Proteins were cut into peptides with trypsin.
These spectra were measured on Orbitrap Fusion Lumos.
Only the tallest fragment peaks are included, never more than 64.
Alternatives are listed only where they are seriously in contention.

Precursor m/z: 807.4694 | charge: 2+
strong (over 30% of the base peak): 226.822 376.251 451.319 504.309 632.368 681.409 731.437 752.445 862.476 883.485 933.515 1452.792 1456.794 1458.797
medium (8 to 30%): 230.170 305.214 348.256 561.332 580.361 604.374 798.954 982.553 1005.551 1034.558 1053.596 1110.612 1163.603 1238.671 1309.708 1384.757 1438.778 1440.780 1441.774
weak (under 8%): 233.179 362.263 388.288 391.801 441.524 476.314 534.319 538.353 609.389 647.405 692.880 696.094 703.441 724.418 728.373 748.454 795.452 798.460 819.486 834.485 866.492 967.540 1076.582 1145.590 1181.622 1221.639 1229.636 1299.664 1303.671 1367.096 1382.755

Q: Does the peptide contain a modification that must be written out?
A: Yes. The peptide carries the following: a TMTpro tag on the N-terminus, deamidation on N8 and a TMTpro tag on K11.

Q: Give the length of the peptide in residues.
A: 11 residues.

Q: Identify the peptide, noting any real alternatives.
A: (+304.21)-AGTITAAN(+0.98)ASK(+304.21)
Certainty: 98%

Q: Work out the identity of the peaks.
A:
| m/z | ion |
|---|---|
| 305.214 | tag ion |
| 348.256 | a1 |
| 376.251 | b1 |
| 451.319 | y1 |
| 534.319 | b3 |
| 538.353 | y2 |
| 609.389 | y3 |
| 647.405 | b4 |
| 724.418 | y4 |
| 748.454 | b5 |
| 795.452 | y5 |
| 798.460 | parent-H2O++ |
| 798.954 | parent-NH3++ |
| 819.486 | b6 |
| 866.492 | y6 |
| 967.540 | y7 |
| 1005.551 | b8 |
| 1076.582 | b9 |
| 1163.603 | b10 |
| 1238.671 | y10 |
Apparently also in the isolation window: (+304.21)-AQGAVMATEK(+304.21), charge 2, m/z 807.46; its peaks: b2 504.309, b3 561.332, y2 580.361, b4 632.368, y3 681.409, b5 731.437, y4 752.445, b6 862.476, y5 883.485, b7 933.515, y6 982.553, b8 1034.558, y7 1053.596, y8 1110.612